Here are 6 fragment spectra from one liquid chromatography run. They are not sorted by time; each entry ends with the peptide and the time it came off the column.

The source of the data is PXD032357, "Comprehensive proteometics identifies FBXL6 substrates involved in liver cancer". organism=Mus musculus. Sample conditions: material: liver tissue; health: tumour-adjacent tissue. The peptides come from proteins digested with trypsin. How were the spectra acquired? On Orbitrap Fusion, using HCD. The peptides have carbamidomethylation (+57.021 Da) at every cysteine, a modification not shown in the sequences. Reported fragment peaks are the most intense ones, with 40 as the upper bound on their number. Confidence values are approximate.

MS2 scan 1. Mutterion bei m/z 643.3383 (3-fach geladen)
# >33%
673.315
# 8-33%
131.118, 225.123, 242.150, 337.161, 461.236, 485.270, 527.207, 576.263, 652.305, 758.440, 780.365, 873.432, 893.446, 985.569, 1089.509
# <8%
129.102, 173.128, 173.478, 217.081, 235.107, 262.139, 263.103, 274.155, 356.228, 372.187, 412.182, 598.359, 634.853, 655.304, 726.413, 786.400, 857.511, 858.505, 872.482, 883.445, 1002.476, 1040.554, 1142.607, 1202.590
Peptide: LQLEK(gg)LSESLPDAQDK
Probability: 0.99
Fragment ions: 129.10 [y1-18] | 217.08 [SE internal] | 225.12 [b2-17] | 242.15 [b2] | 262.14 [y2] | 337.16 [y6^2] | 356.23 [K(gg)L internal] | 372.19 [y3-18] | 412.18 [PDAQ internal] | 461.24 [y4] | 485.27 [LEK(gg) internal] | 527.21 [PDAQD internal] | 576.26 [y5] | 598.36 [LEK(gg)L internal] | 655.30 [y6-18] | 673.32 [y6] | 726.41 [b5] | 786.40 [y7] | 873.43 [y8] | 1002.48 [y9] | 1089.51 [y10] | 1142.61 [b9] | 1202.59 [y11]
tR = 26.9 min

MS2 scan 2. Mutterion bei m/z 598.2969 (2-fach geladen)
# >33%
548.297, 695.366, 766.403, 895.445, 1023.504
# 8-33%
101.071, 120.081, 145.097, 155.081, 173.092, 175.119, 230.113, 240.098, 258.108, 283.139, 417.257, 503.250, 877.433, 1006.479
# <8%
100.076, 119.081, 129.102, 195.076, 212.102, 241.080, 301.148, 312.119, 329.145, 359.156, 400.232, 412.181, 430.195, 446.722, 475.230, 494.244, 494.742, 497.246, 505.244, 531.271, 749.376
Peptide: ATQEAFMK(gg)R
Probability: 0.99
Fragment ions: 101.07 [imm(Q)] | 120.08 [imm(F)] | 145.10 [a2] | 155.08 [b2-18] | 173.09 [b2] | 175.12 [y1] | 212.10 [TQ-18 internal] | 230.11 [TQ internal] | 240.10 [QE-18 internal] | 258.11 [QE internal] | 283.14 [b3-18] | 301.15 [b3] | 329.15 [QEA internal] | 359.16 [TQE internal] | 400.23 [y2-17] | 412.18 [b4-18] | 417.26 [y2] | 430.20 [b4] | 503.25 [y7-18^2] | 531.27 [y3-17] | 548.30 [y3] | 695.37 [y4] | 749.38 [y5-17] | 766.40 [y5] | 877.43 [y6-18] | 895.45 [y6] | 1006.48 [y7-17] | 1023.50 [y7]
tR = 6.8 min

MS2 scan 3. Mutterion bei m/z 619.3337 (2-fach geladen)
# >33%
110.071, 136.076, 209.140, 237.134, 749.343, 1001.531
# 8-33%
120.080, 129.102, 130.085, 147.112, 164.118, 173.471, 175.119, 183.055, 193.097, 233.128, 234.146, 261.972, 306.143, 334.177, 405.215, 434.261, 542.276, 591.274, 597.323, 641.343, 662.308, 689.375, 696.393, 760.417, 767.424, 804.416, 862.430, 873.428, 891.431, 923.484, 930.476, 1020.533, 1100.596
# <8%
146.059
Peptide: HVAYAVYSLSK
Probability: 0.99
Fragment ions: 110.07 [imm(H)] | 129.10 [y1-18] | 130.09 [y1-17] | 136.08 [imm(Y)] | 147.11 [y1] | 209.14 [a2] | 234.15 [y2] | 237.13 [b2] | 306.14 [AYA internal] | 334.18 [VAY internal] | 405.22 [VAYA internal] | 434.26 [y4] | 542.28 [b5] | 597.32 [y5] | 641.34 [b6] | 696.39 [y6] | 767.42 [y7] | 804.42 [b7] | 873.43 [b8-18] | 891.43 [b8] | 930.48 [y8] | 1001.53 [y9] | 1100.60 [y10]
tR = 15.7 min

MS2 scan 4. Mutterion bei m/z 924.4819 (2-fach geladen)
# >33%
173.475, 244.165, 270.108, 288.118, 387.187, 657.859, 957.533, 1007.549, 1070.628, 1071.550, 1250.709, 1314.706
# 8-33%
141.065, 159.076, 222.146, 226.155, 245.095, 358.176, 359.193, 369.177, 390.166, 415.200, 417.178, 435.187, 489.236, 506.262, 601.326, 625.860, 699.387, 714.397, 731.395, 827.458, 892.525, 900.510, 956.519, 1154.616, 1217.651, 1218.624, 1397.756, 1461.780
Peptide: GTEVFPM(ox)LGSVLK(gg)DPK
Probability: 0.99
Fragment ions: 141.07 [b2-18] | 159.08 [b2] | 226.16 [y2-18] | 244.17 [y2] | 245.10 [PM(ox) internal] | 270.11 [b3-18] | 288.12 [b3] | 358.18 [PM(ox)L internal] | 359.19 [y3] | 369.18 [b4-18] | 387.19 [b4] | 415.20 [PM(ox)LG internal] | 601.33 [y4] | 625.86 [y11-64^2] | 657.86 [y11^2] | 699.39 [y12-64^2] | 731.40 [y12^2] | 900.51 [y7] | 957.53 [y8] | 1070.63 [y9] | 1217.65 [y10] | 1250.71 [y11-64] | 1314.71 [y11] | 1461.78 [y12]
tR = 31.8 min

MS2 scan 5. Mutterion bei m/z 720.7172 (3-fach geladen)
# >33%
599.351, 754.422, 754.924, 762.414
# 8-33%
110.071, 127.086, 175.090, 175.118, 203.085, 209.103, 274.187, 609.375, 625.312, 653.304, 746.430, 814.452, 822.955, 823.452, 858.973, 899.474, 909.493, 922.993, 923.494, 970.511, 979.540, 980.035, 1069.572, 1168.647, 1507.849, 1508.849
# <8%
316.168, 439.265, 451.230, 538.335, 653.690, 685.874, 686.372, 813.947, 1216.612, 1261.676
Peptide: AMLEAHPK(gg)VVAHYPVEVR
Probability: 0.99
Fragment ions: 110.07 [imm(H)] | 175.09 [a2] | 175.12 [y1] | 203.09 [b2] | 209.10 [AH internal] | 274.19 [y2] | 316.17 [b3] | 439.27 [PK(gg)V internal] | 451.23 [LEAH internal] | 538.34 [PK(gg)VV internal] | 599.35 [y5] | 609.38 [PK(gg)VVA internal] | 625.31 [a6] | 653.30 [b6] | 746.43 [PK(gg)VVAH internal] | 754.42 [y12^2] | 754.92 [y12^2 M+1] | 762.41 [y6] | 813.95 [y13-18^2] | 814.45 [y13-18^2 M+1] | 822.96 [y13^2] | 823.45 [y13^2 M+1] | 899.47 [y7] | 922.99 [y15^2] | 923.49 [y15^2 M+1] | 970.51 [y8] | 979.54 [y16^2] | 980.04 [y16^2 M+1] | 1069.57 [y9] | 1168.65 [y10] | 1261.68 [b11] | 1507.85 [y12] | 1508.85 [y12 M+1]
tR = 18.5 min

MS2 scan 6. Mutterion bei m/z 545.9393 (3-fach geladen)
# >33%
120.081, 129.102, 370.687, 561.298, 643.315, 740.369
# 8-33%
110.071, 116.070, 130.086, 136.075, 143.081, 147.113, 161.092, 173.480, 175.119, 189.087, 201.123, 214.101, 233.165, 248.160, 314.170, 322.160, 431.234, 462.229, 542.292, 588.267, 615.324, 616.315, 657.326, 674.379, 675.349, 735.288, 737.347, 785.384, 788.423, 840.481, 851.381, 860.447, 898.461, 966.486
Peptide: K(gg)SEEM(ox)LNIVNNSK
Probability: 0.99
Fragment ions: 129.10 [y1-18] | 130.09 [y1-17] | 147.11 [y1] | 462.23 [y4] | 561.30 [y5] | 588.27 [b4] | 674.38 [y6] | 735.29 [b5] | 788.42 [y7]
tR = 9.5 min